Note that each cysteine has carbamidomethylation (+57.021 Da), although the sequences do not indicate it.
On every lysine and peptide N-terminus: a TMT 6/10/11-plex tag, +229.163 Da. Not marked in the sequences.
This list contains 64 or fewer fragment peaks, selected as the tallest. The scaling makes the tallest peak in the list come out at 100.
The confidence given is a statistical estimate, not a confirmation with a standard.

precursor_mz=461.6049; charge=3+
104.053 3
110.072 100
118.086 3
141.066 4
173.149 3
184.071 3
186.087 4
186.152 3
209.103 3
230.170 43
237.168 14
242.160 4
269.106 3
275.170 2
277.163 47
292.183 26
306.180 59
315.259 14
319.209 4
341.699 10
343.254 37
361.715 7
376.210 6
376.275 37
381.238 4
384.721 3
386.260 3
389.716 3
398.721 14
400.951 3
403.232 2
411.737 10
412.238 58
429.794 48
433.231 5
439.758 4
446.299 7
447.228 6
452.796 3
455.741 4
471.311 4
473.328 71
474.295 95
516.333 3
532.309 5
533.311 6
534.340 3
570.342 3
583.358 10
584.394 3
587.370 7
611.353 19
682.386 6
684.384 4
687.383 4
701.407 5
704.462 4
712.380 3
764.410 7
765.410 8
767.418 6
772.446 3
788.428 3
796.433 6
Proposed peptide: IMHANNPK
Assignment confidence: secure, 99%
Elemental formula: C55[13C]8H105N15[15N]2O15S
Calculated monoisotopic mass: 1381.7906 Da
Precursor mass error: +1.7 ppm
Matched intensity: 65%
Cleavages seen: 7 of 7
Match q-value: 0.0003
Observed mass: 1381.793 Da
Order taken from the database: none
Peak assignments: 110.072: H immonium | 474.295: b2 | 473.328: y2 | 306.180: b3 2+ | 230.170: tag ion | 343.254: b1 | 376.275: y1 | 611.353: b3 | 237.168: y2 2+ | 315.259: a1 | 398.721: b5 2+ | 341.699: b4 2+ | 583.358: a3 | 587.370: y3 | 446.299: a2 | 796.433: b5 | 682.386: b4 | 447.228: b6-NH3 2+ | 701.407: y4 | 455.741: b6 2+ | 684.384: y4-NH3 | 186.087: internal AN | 772.446: y5 | 389.716: b5-H2O 2+ | 570.342: y3-NH3 | 104.053: M immonium | 269.106: internal MH | 209.103: internal HA

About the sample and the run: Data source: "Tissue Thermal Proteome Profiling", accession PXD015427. The sample was obtained from Rattus norvegicus. Peptides were generated by digestion with trypsin. Spectra were recorded on Q Exactive using HCD fragmentation.